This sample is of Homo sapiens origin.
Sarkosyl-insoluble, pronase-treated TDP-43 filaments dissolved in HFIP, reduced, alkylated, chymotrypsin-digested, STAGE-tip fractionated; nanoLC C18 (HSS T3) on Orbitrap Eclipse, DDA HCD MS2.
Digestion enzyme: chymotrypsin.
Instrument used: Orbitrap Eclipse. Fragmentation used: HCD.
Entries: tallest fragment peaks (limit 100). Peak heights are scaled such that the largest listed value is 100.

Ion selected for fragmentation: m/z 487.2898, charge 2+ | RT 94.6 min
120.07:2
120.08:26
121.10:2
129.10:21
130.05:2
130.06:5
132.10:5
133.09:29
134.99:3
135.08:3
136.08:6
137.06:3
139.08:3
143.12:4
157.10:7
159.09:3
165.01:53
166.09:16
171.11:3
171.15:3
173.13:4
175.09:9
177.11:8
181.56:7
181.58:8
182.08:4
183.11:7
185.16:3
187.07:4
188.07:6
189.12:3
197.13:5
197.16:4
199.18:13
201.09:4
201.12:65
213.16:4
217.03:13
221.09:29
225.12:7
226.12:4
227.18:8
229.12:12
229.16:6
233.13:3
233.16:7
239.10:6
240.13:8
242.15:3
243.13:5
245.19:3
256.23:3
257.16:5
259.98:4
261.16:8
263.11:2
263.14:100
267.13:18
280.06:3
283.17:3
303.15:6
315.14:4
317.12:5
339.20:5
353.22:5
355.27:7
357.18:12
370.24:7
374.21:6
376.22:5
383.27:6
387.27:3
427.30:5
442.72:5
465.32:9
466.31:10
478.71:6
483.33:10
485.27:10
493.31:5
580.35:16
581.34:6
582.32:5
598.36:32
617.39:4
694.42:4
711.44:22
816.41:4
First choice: DLKQILPF, probability 75% or DLQKLLPF, probability 10%
Neutral mass: 972.565 Da
Identified fragments, assuming the first: imm F (120.08), y1 (166.09), a2 (201.12), b2 (229.12), y2 (263.14), b3-H2O (339.20), int LKQ (370.24), y3 (376.22), int LKQI (483.33), b4 (485.27), b5-H2O (580.35), b5 (598.36), b6-NH3 (694.42), b6 (711.44)